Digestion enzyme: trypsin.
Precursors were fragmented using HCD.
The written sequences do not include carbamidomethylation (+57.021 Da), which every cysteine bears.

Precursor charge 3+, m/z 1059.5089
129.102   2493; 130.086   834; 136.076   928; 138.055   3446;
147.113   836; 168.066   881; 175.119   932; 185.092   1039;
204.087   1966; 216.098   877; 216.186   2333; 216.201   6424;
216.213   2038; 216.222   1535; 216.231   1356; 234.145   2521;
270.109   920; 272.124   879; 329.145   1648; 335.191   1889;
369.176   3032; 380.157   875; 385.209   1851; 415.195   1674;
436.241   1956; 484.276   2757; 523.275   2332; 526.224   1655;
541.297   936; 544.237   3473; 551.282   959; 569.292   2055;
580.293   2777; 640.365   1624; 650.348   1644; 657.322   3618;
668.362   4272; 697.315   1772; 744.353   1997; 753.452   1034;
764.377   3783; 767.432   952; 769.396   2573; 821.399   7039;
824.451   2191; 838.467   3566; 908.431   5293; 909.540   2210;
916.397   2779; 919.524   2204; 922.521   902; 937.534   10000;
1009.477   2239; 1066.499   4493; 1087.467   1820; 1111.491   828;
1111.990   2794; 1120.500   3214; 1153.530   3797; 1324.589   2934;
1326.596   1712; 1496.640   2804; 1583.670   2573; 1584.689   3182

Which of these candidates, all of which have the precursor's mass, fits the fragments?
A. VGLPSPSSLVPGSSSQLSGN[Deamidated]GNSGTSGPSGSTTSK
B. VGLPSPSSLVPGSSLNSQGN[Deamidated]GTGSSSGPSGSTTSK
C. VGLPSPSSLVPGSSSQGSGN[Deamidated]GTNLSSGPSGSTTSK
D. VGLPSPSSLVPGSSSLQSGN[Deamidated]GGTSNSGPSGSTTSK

Answer: A

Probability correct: 95%
Fragment assignments:
- 129.102: a2
- 130.086: y1-NH3
- 147.113: y1
- 185.092: internal PS
- 216.098: internal SQ
- 234.145: y2
- 272.124: internal SPS
- 329.145: internal PGSS
- 335.191: y3
- 369.176: internal PSPS
- 385.209: internal PSSL
- 436.241: y4
- 484.276: internal PSSLV
- 523.275: y5
- 544.237: internal PGSSSQ
- 569.292: internal PSPSSL
- 580.293: y6
- 764.377: y8
- 821.399: y9
- 838.467: b9
- 908.431: y10
- 909.540: a10
- 919.524: b10-H2O
- 937.534: b10
- 1009.477: y11
- 1066.499: y12
- 1111.491: y25-H2O^2
- 1111.990: y25-NH3^2
- 1120.500: y25^2
- 1153.530: y13
- 1324.589: y15
- 1496.640: y17
- 1583.670: y18